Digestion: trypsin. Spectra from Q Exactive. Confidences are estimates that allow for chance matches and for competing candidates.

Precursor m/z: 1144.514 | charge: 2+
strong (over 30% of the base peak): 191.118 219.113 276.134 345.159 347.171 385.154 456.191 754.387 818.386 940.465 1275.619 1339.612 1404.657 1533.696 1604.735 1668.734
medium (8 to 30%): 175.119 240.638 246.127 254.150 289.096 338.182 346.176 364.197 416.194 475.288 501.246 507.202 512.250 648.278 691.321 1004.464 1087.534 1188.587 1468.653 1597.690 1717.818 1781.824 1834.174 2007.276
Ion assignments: y1 (175.119), a2 (191.118), b2 (219.113), y2 (338.182), internal C[Carbamidomethyl]LA (345.159), b3 (347.171), y3 (501.246), b4 (507.202), y4 (648.278), b6 (691.321), y6-CH4SO (754.387), y6 (818.386), y7-CH4SO (940.465), y7 (1004.464), y8-CH4SO (1087.534), y9-CH4SO (1188.587), y10-CH4SO (1275.619), y10 (1339.612), y11-CH4SO (1404.657), y11 (1468.653), y12-CH4SO (1533.696), y12 (1597.690), y13-CH4SO (1604.735), y13 (1668.734), y14-CH4SO (1717.818), y14 (1781.824)
Possible sequences:
1) AFQC[Carbamidomethyl]LAEESTFWGLM[Oxidation]YYR, probability 99%
Monoisotopic mass: 2287.0078 Da; Cleavages seen: 13 of 17; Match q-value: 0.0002; Order not fixed by the main ion series: A1-F2, S9-F11, G13-L14